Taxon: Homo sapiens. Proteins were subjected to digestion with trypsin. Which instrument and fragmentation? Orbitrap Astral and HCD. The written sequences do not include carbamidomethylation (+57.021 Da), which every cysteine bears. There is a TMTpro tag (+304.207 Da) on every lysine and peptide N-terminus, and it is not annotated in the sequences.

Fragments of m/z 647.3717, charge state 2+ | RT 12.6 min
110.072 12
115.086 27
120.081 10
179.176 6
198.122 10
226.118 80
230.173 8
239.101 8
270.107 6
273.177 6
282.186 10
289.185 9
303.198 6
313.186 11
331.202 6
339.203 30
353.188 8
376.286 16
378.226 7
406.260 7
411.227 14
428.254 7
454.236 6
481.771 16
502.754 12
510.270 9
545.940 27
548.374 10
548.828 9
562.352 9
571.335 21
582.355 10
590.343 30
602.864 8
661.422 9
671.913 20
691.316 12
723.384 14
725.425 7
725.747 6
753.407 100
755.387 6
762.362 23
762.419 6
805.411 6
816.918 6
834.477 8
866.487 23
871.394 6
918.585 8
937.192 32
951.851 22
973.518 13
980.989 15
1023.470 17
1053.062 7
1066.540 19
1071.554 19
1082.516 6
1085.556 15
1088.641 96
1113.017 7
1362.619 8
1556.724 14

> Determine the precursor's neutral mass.
It is 1292.729 Da, since (m/z − 1.00728) × 2 gives that value.

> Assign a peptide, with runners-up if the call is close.
VADYIPQLA
Est. probability: 95%

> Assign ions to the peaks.
m/z 313.186: y3-H2O
m/z 331.202: y3
m/z 339.203: internal IPQ
m/z 376.286: a1
m/z 411.227: y4-NH3
m/z 428.254: y4
m/z 562.352: a3
m/z 590.343: b3
m/z 753.407: b4
m/z 866.487: b5

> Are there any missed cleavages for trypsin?
Missed cleavages: none.

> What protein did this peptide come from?
Glutaminase kidney isoform, mitochondrial (GLS, O94925), residues 246 to 254.